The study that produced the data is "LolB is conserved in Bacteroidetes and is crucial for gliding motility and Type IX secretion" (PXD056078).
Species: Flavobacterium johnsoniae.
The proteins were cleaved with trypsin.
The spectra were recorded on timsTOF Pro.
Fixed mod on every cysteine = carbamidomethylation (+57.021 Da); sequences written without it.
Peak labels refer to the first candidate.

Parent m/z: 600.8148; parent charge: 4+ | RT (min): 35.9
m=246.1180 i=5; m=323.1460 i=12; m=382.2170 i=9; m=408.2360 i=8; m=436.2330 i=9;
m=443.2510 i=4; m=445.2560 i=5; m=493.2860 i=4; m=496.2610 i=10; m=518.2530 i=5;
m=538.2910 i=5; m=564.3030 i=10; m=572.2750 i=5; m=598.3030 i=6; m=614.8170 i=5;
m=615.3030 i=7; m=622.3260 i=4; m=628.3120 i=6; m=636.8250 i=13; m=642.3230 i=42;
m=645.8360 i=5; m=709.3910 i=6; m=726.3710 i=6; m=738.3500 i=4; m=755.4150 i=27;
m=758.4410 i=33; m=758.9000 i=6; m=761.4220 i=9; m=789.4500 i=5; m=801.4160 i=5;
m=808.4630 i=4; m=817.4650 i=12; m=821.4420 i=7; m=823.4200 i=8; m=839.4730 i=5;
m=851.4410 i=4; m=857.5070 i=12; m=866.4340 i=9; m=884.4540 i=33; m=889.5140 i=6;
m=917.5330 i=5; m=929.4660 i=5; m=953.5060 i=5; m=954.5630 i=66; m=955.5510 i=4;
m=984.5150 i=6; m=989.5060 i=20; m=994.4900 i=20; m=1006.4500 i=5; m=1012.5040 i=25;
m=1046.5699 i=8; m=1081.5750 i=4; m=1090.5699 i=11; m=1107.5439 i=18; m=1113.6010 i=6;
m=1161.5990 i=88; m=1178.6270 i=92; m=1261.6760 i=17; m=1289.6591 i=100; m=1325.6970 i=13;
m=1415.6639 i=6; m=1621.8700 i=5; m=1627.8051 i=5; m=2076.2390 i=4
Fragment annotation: 642.32 -> y5, 755.42 -> y6, 884.45 -> y7, 1012.50 -> y8, 323.15 -> b3, 436.23 -> b4, 817.47 -> b8, 1046.57 -> b11, 1161.60 -> b12, 1289.66 -> b13, 758.90 -> b15 2+, 823.42 -> b16 2+, 953.51 -> b18 2+, 866.43 -> y7-H2O, 994.49 -> y8-H2O, 636.83 -> b13-NH3 2+, 1627.81 -> b16-H2O, 408.24 -> a4, 493.29 -> int HNIK
Assignment: AHNIKPGVATGDQVQEIFNYAK (confidence 0.99)
PTMs: none; Chemical formula: C107H166N30O33; Error: +2.8 ppm; Bonds covered: 11 of 21